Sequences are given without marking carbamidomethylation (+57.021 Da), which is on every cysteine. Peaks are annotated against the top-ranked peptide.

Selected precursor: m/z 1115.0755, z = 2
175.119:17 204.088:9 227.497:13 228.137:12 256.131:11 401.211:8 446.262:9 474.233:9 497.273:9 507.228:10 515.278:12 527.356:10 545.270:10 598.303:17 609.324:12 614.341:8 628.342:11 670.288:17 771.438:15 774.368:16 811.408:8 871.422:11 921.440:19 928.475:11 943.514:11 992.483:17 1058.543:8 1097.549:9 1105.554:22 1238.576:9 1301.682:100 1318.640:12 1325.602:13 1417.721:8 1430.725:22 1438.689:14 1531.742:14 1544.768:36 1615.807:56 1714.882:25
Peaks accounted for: 175.119: y1; 256.131: b3-H2O; 401.211: y3; 497.273: b5-H2O; 515.278: b5; 545.270: y5; 614.341: b6; 774.368: y7; 921.440: y8; 928.475: b9; 992.483: y9; 1105.554: y10; 1301.682: y12; 1430.725: y13; 1544.768: y14; 1615.807: y15; 1714.882: y16
Peptide call: VSSLQVANEPVLAFTQGSPER (near certain)
Mods: none | Calculated monoisotopic mass: 2228.1437 Da | Error: -3.3 ppm | Bond coverage: 12 of 20 | Cleavage: one end was not made by the enzyme | Stretches of unproven order: V1-Q5, P10-V11, T15-Q16, G17-S18, P19-E20

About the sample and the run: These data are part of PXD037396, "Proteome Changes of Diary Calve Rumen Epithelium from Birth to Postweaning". The sample comes from Bos taurus. Rumen epithelium ground in liquid nitrogen, lysed in urea buffer, reduced, alkylated, acetone precipitated, trypsin digested and C18 desalted. Label-free nanoLC-MS/MS on a C18 column with a Q Exactive HF, data-dependent top-40 HCD. The sample: strain: Holstein; material: rumen epithelium. For digestion, trypsin was used. Acquisition details: instrument Q Exactive HF, fragmentation HCD.